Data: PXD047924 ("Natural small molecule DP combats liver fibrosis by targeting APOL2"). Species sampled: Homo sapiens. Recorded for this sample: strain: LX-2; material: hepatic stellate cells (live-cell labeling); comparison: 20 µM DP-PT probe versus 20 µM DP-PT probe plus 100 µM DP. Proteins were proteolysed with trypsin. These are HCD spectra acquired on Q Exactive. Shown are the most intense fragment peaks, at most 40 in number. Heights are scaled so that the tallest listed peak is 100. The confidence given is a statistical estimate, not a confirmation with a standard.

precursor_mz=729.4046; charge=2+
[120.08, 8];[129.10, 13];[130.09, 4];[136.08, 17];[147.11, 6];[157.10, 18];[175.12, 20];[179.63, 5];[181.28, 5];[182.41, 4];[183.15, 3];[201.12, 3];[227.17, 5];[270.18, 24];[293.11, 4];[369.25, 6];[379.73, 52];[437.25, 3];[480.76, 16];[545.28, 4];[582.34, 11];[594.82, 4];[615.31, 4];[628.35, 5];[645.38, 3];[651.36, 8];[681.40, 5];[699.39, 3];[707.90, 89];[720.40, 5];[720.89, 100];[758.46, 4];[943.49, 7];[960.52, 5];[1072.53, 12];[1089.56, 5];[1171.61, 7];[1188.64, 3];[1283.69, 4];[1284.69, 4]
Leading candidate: (+43.01)-LLVESDINSIRR
Match confidence: 90%
Mods: carbamylation on the N-terminus
Formula: C61H108N20O21
Share of listed intensity explained: 66%
Bonds covered: 8 of 11
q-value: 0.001
Species: Homo sapiens
Neutral mass: 1456.795 Da
Interpreted peaks: 129.10 = a1, 157.10 = b1, 175.12 = y1, 201.12 = SI internal, 270.18 = b2, 369.25 = b3, 379.73 = y6++, 437.25 = y7++, 480.76 = y8++, 545.28 = y9++, 594.82 = y10++, 628.35 = y5-NH3, 645.38 = y5, 651.36 = y11++, 720.40 = precursor-H2O++, 720.89 = precursor-NH3++, 758.46 = y6, 943.49 = y8-NH3, 960.52 = y8, 1072.53 = y9-NH3, 1089.56 = y9, 1171.61 = y10-NH3, 1188.64 = y10, 1283.69 = b11, 1284.69 = y11-NH3